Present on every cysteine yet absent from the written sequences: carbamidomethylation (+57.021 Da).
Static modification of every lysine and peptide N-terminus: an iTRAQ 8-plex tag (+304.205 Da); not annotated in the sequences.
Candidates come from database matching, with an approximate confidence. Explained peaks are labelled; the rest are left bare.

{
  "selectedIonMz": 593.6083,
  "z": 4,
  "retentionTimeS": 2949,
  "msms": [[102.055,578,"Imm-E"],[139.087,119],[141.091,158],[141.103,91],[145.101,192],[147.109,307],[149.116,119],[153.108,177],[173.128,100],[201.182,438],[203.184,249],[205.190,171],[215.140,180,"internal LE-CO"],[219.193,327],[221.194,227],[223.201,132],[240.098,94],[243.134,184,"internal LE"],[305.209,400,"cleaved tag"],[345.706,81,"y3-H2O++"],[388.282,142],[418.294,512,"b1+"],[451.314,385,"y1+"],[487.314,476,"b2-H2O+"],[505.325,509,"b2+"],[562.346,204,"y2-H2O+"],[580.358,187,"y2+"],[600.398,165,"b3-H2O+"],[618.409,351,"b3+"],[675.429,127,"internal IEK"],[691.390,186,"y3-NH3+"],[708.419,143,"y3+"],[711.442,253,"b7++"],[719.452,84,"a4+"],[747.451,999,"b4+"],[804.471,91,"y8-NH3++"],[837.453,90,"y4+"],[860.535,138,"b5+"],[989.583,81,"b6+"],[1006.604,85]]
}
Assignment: LSLEIEKLEQEK - confident
Chemical formula: C85[13C]21H183N24[15N]3O32
Explained intensity: 67%
Cleavages seen: 11 of 11
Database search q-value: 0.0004
From protein: Sushi domain-containing protein (A0A8C2RCJ6)
Organism: Capra hircus
Observed mass: 2370.404 Da

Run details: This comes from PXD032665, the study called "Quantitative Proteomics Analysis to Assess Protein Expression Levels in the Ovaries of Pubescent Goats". This one is from Capra hircus. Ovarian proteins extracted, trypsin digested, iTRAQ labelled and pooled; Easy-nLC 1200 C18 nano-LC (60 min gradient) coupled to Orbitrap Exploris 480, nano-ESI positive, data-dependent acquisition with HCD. Recorded for this sample: strain: Anhui white goat; material: ovary; itraq mix: prepubertal and pubertal ovaries. Digest: trypsin.